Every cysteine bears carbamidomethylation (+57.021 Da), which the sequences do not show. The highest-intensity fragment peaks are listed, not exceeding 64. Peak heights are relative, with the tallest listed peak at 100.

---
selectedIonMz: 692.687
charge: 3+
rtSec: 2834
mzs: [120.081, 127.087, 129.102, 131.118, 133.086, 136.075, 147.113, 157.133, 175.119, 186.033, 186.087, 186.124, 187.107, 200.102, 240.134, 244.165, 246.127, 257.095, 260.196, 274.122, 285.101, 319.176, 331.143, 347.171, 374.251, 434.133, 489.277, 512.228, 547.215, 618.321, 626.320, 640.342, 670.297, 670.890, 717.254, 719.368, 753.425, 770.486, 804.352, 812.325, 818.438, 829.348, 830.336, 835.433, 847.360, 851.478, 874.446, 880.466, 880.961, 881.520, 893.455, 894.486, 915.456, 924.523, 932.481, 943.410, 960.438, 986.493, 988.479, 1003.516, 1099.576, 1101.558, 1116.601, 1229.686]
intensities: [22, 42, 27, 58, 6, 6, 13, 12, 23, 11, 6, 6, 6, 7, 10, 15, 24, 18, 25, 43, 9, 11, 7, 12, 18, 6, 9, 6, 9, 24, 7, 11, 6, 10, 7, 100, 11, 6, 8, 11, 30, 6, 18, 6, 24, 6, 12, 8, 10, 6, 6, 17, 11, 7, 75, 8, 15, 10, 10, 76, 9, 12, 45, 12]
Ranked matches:
* [+43.0058]-LCGTDEKILANVTEDAKR (moderate, 75%)
* LCGTDEK[+43.0058]ILANVTEDAKR (very weak, 20%)
Too few site-determining ions to place the modification firmly.
Peaks accounted for for the leading candidate: 129.102 [a1], 175.119 [y1], 186.087 [int(AN)], 374.251 [y3], 434.133 [int(CGTD)], 489.277 [y4], 618.321 [y5], 719.368 [y6], 818.438 [y7], 829.348 [b7-H2O], 830.336 [b7-NH3], 847.360 [b7], 880.466 [y16^2+], 880.961 [y16^2+ isotope], 915.456 [y8-NH3], 932.481 [y8], 943.410 [b8-NH3], 960.438 [b8], 986.493 [y9-NH3], 1003.516 [y9], 1099.576 [y10-NH3], 1116.601 [y10], 1229.686 [y11]

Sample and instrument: Species of origin: Homo sapiens. Sample conditions: clinical group: histologically normal; time: adult; material: CD4+ T cells; extract: SDS-PAGE gel protein fractionation; method: gel fractionation, LTQ Orbitrap Velos; fraction: 41. Cleaved with trypsin. Ion dissociation was performed by HCD.